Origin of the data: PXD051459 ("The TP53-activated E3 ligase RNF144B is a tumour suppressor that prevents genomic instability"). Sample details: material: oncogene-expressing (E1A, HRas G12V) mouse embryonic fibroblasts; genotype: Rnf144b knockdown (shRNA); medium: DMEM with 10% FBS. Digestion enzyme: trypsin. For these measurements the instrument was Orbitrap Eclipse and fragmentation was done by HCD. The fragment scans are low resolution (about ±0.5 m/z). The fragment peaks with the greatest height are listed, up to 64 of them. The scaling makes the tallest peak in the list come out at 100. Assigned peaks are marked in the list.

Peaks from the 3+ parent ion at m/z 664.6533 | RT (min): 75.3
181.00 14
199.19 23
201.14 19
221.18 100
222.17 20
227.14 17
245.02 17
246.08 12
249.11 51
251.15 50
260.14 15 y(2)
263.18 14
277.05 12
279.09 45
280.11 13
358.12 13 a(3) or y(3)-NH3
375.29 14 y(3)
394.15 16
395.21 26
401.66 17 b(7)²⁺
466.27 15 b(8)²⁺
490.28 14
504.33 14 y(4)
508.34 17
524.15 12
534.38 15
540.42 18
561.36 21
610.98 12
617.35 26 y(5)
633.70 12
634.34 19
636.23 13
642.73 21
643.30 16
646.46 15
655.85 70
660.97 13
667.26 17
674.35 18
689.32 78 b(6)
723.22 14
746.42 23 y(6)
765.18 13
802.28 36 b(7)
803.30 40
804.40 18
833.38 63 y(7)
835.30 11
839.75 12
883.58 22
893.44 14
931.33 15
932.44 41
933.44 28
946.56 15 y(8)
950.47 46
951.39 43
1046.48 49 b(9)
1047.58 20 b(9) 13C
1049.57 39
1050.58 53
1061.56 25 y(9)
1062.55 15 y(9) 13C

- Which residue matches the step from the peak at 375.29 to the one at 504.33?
  The distance between the peaks is 129.04, which fits the residue mass of glutamate (E), 129.04.

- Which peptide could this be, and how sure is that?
    RNDSSELEDLSELEDLK: 0.99

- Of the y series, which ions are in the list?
  y2, y3, y4, y5, y6, y7, y8 and y9.